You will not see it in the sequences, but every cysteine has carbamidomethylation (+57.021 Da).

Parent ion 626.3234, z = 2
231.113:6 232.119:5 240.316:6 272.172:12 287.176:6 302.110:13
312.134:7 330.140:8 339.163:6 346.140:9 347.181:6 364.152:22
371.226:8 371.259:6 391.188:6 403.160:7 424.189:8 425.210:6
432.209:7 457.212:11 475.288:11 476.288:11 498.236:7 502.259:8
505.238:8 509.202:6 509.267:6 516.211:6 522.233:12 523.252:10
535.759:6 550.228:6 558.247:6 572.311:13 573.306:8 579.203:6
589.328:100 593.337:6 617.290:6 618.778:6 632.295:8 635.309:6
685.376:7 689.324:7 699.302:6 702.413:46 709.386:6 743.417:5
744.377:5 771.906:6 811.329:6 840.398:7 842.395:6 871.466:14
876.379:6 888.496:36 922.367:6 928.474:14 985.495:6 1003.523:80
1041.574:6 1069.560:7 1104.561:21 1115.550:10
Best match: FTDWINSQIK (very high)
PTMs: none
Chemical formula: C58H86N14O17
Mass error: +2.2 ppm
Bonds covered: 6 of 9
Ion assignments:
b2-H2O: 231.11
NSQ internal: 330.14
b3-H2O: 346.14
b3: 364.15
y3-NH3: 371.23
TDW internal: 403.16
y4: 475.29
y8^2: 502.26
a4: 522.23
b4: 550.23
y5-NH3: 572.31
y5: 589.33
y6-NH3: 685.38
y6: 702.41
y7-NH3: 871.47
y7: 888.50
y8-H2O: 985.50
y8: 1003.52
y9: 1104.56

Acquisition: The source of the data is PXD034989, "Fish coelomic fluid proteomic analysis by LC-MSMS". Enzyme used for proteolysis: trypsin. Tandem mass spectra were obtained on timsTOF Pro.